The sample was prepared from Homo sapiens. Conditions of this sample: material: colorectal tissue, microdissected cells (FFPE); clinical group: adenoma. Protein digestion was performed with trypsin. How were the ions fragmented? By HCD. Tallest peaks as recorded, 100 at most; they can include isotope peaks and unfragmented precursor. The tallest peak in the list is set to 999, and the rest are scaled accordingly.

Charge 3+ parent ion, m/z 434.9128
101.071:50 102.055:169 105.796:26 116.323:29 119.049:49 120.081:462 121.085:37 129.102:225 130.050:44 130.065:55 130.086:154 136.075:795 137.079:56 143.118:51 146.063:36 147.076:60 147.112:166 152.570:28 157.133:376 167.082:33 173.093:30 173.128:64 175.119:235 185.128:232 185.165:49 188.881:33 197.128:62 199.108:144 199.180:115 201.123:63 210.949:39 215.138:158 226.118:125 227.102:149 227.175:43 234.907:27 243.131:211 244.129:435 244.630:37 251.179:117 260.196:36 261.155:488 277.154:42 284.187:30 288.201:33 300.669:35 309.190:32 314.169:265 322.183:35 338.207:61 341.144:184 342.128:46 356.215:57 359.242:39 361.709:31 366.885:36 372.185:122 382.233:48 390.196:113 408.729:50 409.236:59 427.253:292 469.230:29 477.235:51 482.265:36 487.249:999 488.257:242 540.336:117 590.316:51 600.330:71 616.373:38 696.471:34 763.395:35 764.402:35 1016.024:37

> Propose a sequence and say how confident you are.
{"ALELLYLPENK": "99%"}

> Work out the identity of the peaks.
| m/z | ion |
|---|---|
| 487.249 | y4 |
| 136.075 | Y immonium |
| 261.155 | y2 |
| 244.129 | y4 2+ |
| 157.133 | a2 |
| 427.253 | b4 |
| 314.169 | b3 |
| 488.257 | y4 isotope |
| 185.128 | b2 |
| 129.102 | y1-H2O |
| 243.131 | int LE |
| 341.144 | int PEN |
| 102.055 | E immonium |
| 147.112 | y1 |
| 215.138 | int LE-CO |
| 130.086 | y1-NH3 |
| 227.102 | int PE |
| 199.108 | int PE-CO |
| 372.185 | y3-H2O |
| 540.336 | b5 |
| 199.180 | int LL-CO |
| 390.196 | y3 |
| 600.330 | y5 |
| 338.207 | int LEL-H2O |
| 356.215 | int LEL |
| 137.079 | Y immonium isotope |
| 227.175 | int LL |
| 277.154 | int LY |
| 244.630 | y4 2+ isotope |
| 763.395 | y6 |
| 300.669 | y5 2+ |

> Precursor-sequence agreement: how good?
The deviation from the calculated m/z of 434.9150 is -5.0 ppm.

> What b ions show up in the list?
b2, b3, b4 and b5.

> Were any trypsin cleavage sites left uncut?
Missed cleavages: none.